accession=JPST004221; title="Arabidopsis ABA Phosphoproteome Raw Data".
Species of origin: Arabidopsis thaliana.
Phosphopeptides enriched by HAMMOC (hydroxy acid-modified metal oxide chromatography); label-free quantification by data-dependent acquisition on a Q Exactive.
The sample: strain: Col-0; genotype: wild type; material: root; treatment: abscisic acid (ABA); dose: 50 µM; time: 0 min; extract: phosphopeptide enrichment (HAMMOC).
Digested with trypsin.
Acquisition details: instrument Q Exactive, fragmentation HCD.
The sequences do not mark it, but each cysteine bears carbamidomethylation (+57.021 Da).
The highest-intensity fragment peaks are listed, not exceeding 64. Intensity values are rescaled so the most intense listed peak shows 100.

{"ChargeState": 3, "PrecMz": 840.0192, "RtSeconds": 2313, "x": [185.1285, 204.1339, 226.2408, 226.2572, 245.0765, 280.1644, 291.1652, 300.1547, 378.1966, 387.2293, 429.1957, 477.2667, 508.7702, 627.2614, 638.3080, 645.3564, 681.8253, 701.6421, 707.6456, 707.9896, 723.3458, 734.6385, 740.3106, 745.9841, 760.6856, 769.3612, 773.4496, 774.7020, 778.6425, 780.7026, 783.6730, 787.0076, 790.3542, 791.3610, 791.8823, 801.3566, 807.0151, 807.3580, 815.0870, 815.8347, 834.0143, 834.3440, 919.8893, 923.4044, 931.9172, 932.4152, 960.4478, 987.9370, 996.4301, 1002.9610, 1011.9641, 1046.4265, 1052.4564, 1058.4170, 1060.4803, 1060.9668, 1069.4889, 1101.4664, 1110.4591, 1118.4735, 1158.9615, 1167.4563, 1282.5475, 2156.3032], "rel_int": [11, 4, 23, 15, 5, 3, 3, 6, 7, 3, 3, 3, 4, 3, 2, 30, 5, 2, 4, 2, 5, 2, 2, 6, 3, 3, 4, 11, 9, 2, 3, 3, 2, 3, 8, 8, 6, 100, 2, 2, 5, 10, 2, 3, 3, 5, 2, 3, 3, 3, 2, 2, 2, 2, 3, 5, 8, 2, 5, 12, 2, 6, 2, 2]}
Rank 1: AIDEES(+79.97)LHT(+79.97)SSGDNEKPAVSSGK (80%); or AIDEES(+79.97)LHTS(+79.97)SGDNEKPAVSSGK (15%)
Localization is not certain.
Fragment assignments for the leading candidate:
204.1339,y2
291.1652,y3
378.1966,y4
477.2667,y5
645.3564,y7
773.4496,y8
387.2293,y8++
508.7702,y10++
638.3080,y13++
681.8253,y14++
1167.4563,y21++
778.6425,y21+++
185.1285,b2
300.1547,b3
429.1957,b4
723.3458,y15-H3PO4++
791.8823,y16-H3PO4++
931.9172,y18-H3PO4++
996.4301,y19-H3PO4++
1060.9668,y20-H3PO4++
1118.4735,y21-H3PO4++
627.2614,b6-H3PO4
1058.4170,b9-H3PO4
807.3580,prec-H3PO4+++
834.0143,prec-H2O+++
834.3440,prec-NH3+++
245.0765,internal DE
932.4152,y18-H3PO4++ isotope